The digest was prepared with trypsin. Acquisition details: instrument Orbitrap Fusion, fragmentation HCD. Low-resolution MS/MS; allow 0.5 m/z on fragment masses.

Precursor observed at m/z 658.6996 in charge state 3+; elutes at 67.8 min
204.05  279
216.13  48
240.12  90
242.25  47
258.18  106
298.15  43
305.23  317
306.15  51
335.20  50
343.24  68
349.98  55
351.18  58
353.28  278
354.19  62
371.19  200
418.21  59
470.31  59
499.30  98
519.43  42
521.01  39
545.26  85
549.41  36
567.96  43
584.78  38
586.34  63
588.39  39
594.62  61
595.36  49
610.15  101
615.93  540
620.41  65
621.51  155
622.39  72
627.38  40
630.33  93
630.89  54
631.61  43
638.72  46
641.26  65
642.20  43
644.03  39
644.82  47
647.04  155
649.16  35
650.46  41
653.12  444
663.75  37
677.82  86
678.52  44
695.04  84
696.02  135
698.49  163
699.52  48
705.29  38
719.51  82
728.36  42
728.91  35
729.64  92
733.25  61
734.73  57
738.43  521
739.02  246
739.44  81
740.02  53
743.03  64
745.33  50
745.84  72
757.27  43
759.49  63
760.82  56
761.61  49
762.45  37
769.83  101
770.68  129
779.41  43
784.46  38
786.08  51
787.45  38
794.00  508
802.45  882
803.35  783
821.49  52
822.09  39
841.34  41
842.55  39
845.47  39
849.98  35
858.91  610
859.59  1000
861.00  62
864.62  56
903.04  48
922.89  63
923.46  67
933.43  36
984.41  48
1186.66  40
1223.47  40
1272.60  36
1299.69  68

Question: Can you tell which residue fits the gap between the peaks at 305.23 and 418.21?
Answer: The difference is 112.98, which corresponds to leucine or isoleucine (L/I), residue mass 113.08.

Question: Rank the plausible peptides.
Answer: (ac)-SKLQSEAVREAITTITGK
Reliability: almost certain, 99%

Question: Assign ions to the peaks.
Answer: 204.05: y2 | 305.23: y3 | 418.21: y4 | 620.41: y6 | 545.26: y10²⁺ | 630.33: y12²⁺ | 695.04: y13²⁺ | 738.43: y14²⁺ | 802.45: y15²⁺ | 858.91: y16²⁺ | 615.93: y17³⁺ | 258.18: b2 | 371.19: b3 | 499.30: b4 | 677.82: b12²⁺ | 728.36: b13²⁺ | 787.45: y8-NH3 | 729.64: y14-H2O²⁺ | 240.12: b2-H2O | 353.28: b3-H2O | 719.51: b13-H2O²⁺ | 769.83: b14-H2O²⁺ | 343.24: a3 | 621.51: b11²⁺ or y12-H2O²⁺

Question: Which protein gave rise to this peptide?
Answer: Large ribosomal subunit protein uL1z (RPL10AA, Q8VZB9), residues 2 to 19.

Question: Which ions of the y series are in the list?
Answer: y2, y3, y4, y6, y10, y12, y13, y14, y15, y16 and y17.

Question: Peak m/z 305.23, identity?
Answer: The signal at m/z 305.23 is annotated y3: the last 3 residues (TGK), charge 1+.